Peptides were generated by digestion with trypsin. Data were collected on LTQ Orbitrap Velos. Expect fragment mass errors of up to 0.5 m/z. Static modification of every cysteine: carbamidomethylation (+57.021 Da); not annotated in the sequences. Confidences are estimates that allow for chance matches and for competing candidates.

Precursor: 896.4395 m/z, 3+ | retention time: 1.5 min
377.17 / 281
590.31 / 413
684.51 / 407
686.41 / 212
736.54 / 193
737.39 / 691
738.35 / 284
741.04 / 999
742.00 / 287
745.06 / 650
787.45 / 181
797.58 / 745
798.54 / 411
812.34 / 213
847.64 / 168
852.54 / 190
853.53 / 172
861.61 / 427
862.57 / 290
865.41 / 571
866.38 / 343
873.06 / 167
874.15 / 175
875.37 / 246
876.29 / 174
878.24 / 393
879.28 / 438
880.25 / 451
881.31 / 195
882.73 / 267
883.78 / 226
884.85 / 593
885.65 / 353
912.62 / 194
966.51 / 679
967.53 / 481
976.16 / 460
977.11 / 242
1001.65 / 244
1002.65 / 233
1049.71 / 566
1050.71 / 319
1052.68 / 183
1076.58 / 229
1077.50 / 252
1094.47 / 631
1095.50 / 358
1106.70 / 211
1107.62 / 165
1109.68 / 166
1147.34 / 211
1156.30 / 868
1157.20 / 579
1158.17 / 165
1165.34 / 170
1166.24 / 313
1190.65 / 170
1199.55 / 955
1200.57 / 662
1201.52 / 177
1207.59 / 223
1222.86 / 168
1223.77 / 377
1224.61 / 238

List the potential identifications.
1) MYDYLRDELPALIQTQFNVSDR, 0.99

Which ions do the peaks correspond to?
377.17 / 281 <y3>
590.31 / 413 <y5>
684.51 / 407 <b11++>
686.41 / 212 <b5>
736.54 / 193 <?>
737.39 / 691 <y6>
738.35 / 284 <y6 M+1>
741.04 / 999 <b12++>
742.00 / 287 <?>
745.06 / 650 <y13++>
787.45 / 181 <?>
797.58 / 745 <b13++>
798.54 / 411 <?>
812.34 / 213 <?>
847.64 / 168 <?>
852.54 / 190 <b14-H2O++>
853.53 / 172 <?>
861.61 / 427 <b14++>
862.57 / 290 <?>
865.41 / 571 <y7>
866.38 / 343 <y7 M+1>
873.06 / 167 <?>
874.15 / 175 <?>
875.37 / 246 <?>
876.29 / 174 <?>
878.24 / 393 <?>
879.28 / 438 <?>
880.25 / 451 <?>
881.31 / 195 <?>
882.73 / 267 <?>
883.78 / 226 <?>
884.85 / 593 <?>
885.65 / 353 <?>
912.62 / 194 <?>
966.51 / 679 <y8>
967.53 / 481 <y8 M+1>
976.16 / 460 <b16++>
977.11 / 242 <?>
1001.65 / 244 <y17++>
1002.65 / 233 <?>
1049.71 / 566 <b17++>
1050.71 / 319 <?>
1052.68 / 183 <?>
1076.58 / 229 <y9-H2O>
1077.50 / 252 <y9-NH3>
1094.47 / 631 <y9>
1095.50 / 358 <y9 M+1>
1106.70 / 211 <b18++>
1107.62 / 165 <?>
1109.68 / 166 <?>
1147.34 / 211 <?>
1156.30 / 868 <b19++>
1157.20 / 579 <?>
1158.17 / 165 <?>
1165.34 / 170 <?>
1166.24 / 313 <?>
1190.65 / 170 <b20-H2O++ or y10-NH3>
1199.55 / 955 <b9>
1200.57 / 662 <b9 M+1>
1201.52 / 177 <?>
1207.59 / 223 <y10>
1222.86 / 168 <?>
1223.77 / 377 <?>
1224.61 / 238 <?>

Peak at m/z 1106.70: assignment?
Assignment for m/z 1106.70: b18++, i.e. the first 18 residues (MYDYLRDELPALIQTQFN), charge 2+.

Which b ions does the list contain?
b5, b9, b11, b12, b13, b14, b16, b17, b18 and b19.

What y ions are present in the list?
y3, y5, y6, y7, y8, y9, y10, y13 and y17.